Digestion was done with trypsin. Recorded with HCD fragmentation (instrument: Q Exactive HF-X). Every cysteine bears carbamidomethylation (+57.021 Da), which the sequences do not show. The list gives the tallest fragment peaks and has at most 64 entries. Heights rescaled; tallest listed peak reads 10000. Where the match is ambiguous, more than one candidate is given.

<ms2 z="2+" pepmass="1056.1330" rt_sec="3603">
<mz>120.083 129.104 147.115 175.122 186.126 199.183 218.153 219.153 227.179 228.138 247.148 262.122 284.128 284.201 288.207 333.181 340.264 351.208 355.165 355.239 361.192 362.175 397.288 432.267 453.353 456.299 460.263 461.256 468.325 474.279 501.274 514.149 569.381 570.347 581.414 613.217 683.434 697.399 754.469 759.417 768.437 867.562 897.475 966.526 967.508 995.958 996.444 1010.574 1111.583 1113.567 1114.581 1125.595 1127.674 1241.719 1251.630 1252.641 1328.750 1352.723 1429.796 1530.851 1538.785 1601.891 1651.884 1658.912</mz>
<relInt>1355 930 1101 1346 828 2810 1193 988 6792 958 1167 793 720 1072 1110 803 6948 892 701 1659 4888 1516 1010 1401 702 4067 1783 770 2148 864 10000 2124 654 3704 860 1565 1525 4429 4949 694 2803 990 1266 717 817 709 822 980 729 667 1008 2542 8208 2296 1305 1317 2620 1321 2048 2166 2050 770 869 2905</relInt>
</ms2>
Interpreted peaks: y1 +R 175.12 | y2 +I 288.21 | y4 +PA 456.30 | y5 +N 570.35 | y6 +I 683.43 | y7 +A 754.47 | y8 +I 867.56 | y10 +PY 1127.67 | y11 +N 1241.72 | y12 +S 1328.75 | y13 +T 1429.80 | y14 +T 1530.85 | y15 +A 1601.89 | y16 +G 1658.91 | b2 +II 227.18 | b3 +L 340.26 | b4 +I 453.35 | b6 +GA 581.41 | a2 199.18 | int(IN) 228.14 | int(LIG) 284.20 | int(LIGA) 355.24 | int(ILIG) 397.29
Best candidate: IILIGATTSNPYIAINPAIR - 0.99
Calculated monoisotopic mass: 2110.2150 Da; Share of listed intensity explained: 49%; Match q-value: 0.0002; Neutral mass: 2110.251 Da
Likely interfering peptide: VFNVLGENIDLEAPVPADAK/2 at m/z 1056.08, with y1 147.12 | y2 218.15 | b2 247.15 | y3 333.18 | b3 361.19 | b4 460.26 | y5 501.27 | y7 697.40 | b7 759.42 | y8 768.44 | y9 897.48 | y10 1010.57 | y11 1125.60 | y13 1352.72 | y15 1538.79 | y16 1651.88